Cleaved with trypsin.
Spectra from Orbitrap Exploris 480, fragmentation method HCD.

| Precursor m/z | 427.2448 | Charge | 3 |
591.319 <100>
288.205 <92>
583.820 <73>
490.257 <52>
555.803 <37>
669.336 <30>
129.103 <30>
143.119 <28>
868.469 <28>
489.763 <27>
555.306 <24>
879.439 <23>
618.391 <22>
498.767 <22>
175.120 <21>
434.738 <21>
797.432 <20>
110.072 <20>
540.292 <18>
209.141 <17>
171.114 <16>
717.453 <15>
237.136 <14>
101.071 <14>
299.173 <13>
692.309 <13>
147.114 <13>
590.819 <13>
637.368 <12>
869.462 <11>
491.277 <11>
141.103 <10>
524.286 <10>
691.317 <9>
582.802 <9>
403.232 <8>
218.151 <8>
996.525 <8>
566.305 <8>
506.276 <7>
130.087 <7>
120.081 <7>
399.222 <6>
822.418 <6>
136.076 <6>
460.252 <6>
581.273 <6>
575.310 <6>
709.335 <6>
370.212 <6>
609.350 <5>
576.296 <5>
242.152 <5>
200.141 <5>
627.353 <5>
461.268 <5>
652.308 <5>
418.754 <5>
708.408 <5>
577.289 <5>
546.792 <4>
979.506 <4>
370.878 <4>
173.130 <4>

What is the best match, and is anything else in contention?
LGIQAKEHDIR
Est. probability: 0.99

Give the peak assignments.
175.120 [y1], 288.205 [y2], 403.232 [y3], 540.292 [y4], 669.336 [y5], 797.432 [y6], 399.222 [y6^2], 868.469 [y7], 434.738 [y7^2], 996.525 [y8], 498.767 [y8^2], 555.306 [y9^2], 583.820 [y10^2], 171.114 [b2], 652.308 [y5-17], 979.506 [y8-17], 489.763 [y8-18^2], 490.257 [y8-17^2], 546.792 [y9-17^2], 575.310 [y10-17^2], 143.119 [a2], 200.141 [internal AK], 242.152 [internal IQ], 299.173 [internal GIQ], 370.212 [internal GIQA], 101.071 [Imm-Q], 110.072 [Imm-H]

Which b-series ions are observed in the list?
b2.

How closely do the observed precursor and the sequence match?
+6.3 ppm, based on a calculated m/z of 427.2421.

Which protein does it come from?
Glycine--tRNA ligase alpha subunit (glyQ, A0A8S0WRR2), residues 144 to 154.

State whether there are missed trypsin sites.
Cleavage was missed after K6, for a total of 1.